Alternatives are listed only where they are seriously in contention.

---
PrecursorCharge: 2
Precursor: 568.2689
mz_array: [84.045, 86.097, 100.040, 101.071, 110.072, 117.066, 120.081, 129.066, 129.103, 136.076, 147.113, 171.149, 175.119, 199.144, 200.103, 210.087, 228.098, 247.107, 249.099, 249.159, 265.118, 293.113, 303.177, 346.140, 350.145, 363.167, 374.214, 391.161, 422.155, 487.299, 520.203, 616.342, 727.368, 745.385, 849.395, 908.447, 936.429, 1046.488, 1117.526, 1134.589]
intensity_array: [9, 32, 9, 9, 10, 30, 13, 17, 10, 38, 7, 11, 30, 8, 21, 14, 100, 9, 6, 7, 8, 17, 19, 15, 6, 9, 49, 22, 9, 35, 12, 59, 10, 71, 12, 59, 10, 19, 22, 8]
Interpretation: [+27.9949]-AQYEEIAQR
Chance of being right: 0.90
Not ruled out: nothing close
Mods: formylation on the N-terminus
Chemical formula: C48H74N14O18
Theoretical neutral mass: 1134.5306 Da
Share of listed intensity explained: 74%
Measured neutral mass: 1134.523 Da
Ion assignments:
84.045,imm(E-H2O)
86.097,imm(L/I)
100.040,b(1)
101.071,imm(Q)
136.076,imm(Y)
175.119,y(1)
200.103,a(2)
210.087,b(2)-H2O
228.098,b(2)
265.118,internal YE-CO
293.113,internal YE
303.177,y(2)
363.167,a(3)
374.214,y(3)
391.161,b(3)
422.155,internal YEE
487.299,y(4)
520.203,b(4)
616.342,y(5)
727.368,y(6)-H2O
745.385,y(6)
908.447,y(7)

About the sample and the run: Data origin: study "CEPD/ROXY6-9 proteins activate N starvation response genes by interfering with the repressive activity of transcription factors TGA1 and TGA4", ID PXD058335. The specimen is from Arabidopsis thaliana. Conditions of this sample: strain: Col-0; material: root; treatment: biotin 150 µM, 1 h; extract: streptavidin pull-down of biotinylated proteins. Digestion of the proteins employed trypsin. Acquisition instrument: Q Exactive HF. The peak lists were processed by MaxQuant, which moves fragments of known charge to their 1+ m/z.